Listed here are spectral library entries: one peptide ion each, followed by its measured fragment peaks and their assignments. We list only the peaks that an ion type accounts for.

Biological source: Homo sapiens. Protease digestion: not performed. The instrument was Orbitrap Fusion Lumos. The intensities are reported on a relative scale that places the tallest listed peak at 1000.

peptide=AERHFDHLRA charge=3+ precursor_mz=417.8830
102.0552;18 (immonium E)
110.0716;107 (immonium H)
120.0811;181 (immonium F)
173.0926;31 (a(2))
201.0875;19 (b(2))
223.1560;15 (int(HL-CO))
225.0989;13 (int(DH-CO))
246.1568;33 (y(2))
247.6279;57 (b(4)^2)
251.1508;22 (int(HL))
253.0938;17 (int(DH))
321.1622;15 (b(5)^2)
351.1906;25 (y(8)^3)
357.1893;105 (b(3))
359.2412;147 (y(3))
400.1630;26 (int(HFD))
438.2006;14 (b(7)-H2O^2)
466.2535;200 (a(4))
477.2216;17 (b(4)-NH3)
479.2736;18 (y(4)-NH3)
494.2486;229 (b(4))
496.3006;473 (y(4))
556.2641;24 (int(RHFD))
593.3181;14 (y(5)-H2O)
594.3005;15 (y(5)-NH3)
611.3276;247 (y(5))
613.3243;111 (a(5))
641.3176;24 (b(5))
740.3861;17 (y(6)-H2O)
756.3447;387 (b(6))
758.3969;139 (y(6))
865.4084;86 (a(7))
893.4033;54 (b(7))
895.4557;64 (y(7))
1034.5294;52 (y(8)-NH3)
1051.5573;62 (y(8))
1145.5620;25 (b(9)-NH3)
1162.5906;162 (b(9))
1180.6000;667 (y(9))
1251.6370;1000 (prec)
Estimated confidence: 99%

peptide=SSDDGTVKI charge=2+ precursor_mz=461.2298
132.1022;70 (y(1))
147.0767;394 (a(2))
157.0610;72 (b(2)-H2O)
175.0718;234 (b(2))
203.0668;45 (int(SD))
228.1713;75 (int(VK))
260.1974;352 (y(2))
272.0885;112 (b(3)-H2O)
274.1043;29 (int(DGT))
359.2665;65 (y(3))
389.1316;60 (int(DDGT))
452.2249;44 (prec-H2O^2)
499.3257;33 (y(5)-H2O)
517.3358;265 (y(5))
545.1851;75 (b(6)-H2O)
614.3530;50 (y(6)-H2O)
632.3632;319 (y(6))
644.2549;32 (b(7)-H2O)
729.3814;103 (y(7)-H2O)
747.3912;1000 (y(7))
816.4127;64 (y(8)-H2O)
834.4238;401 (y(8))
Estimated confidence: 85%
Next best: SSDDGTVKL (15%)